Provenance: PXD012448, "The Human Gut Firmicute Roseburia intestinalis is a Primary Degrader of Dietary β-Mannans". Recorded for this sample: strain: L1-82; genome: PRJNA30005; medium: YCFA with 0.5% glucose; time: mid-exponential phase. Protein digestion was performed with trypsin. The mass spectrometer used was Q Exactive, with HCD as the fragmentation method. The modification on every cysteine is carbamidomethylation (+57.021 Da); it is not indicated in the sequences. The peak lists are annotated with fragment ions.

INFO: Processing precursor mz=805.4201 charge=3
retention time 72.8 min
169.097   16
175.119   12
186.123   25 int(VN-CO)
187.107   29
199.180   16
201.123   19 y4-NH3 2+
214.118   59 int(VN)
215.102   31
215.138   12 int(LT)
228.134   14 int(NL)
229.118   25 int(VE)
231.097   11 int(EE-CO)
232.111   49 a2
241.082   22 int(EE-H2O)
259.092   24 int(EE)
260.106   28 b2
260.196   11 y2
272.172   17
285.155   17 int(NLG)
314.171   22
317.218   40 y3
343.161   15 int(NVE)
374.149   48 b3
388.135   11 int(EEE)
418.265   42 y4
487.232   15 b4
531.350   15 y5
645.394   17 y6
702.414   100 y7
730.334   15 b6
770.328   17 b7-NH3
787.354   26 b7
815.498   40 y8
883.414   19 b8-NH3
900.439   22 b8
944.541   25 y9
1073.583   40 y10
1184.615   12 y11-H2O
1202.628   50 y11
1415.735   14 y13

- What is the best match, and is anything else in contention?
  CVNLGWGIVNVEEELGNLTGLK, probability 99%